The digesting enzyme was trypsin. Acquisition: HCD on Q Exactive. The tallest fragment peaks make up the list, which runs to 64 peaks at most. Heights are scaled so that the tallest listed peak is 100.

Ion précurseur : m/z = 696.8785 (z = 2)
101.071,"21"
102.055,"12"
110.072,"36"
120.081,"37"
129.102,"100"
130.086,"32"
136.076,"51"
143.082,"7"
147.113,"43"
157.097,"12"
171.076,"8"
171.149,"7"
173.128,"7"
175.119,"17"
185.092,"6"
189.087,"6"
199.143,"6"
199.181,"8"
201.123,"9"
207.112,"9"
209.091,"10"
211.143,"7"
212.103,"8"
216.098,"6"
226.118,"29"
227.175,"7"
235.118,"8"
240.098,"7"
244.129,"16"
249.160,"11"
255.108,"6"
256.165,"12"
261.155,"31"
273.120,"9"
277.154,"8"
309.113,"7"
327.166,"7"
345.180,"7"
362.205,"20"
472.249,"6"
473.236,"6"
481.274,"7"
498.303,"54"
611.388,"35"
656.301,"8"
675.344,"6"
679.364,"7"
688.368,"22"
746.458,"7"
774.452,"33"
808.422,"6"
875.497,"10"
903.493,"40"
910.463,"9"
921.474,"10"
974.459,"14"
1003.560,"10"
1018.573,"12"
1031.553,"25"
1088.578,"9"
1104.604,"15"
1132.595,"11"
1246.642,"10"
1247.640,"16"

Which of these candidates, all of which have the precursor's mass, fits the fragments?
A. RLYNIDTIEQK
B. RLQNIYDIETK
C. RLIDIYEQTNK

Chosen: C (RLIDIYEQTNK). Tally of matched b and y ions: 2 for A, 2 for B and 10 for C.

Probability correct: 99%
Peak assignments:
  147.113 y1
  261.155 y2
  362.205 y3
  498.303 b4
  611.388 b5
  774.452 b6
  903.493 b7
  1031.553 b8
  1132.595 b9
  1246.642 b10
  129.102 y1-H2O
  130.086 y1-NH3
  244.129 y2-NH3
  345.180 y3-NH3
  472.249 y4-H2O
  473.236 y4-NH3
  481.274 b4-NH3
  746.458 a6
  875.497 a7
  1003.560 a8
  1104.604 a9
  688.368 precursor-NH3²⁺
  199.181 int(LI-CO)
  216.098 int(TN)
  227.175 int(LI)
  249.160 int(IY-CO)
  277.154 int(IY)
  101.071 Imm-Q
  102.055 Imm-E
  136.076 Imm-Y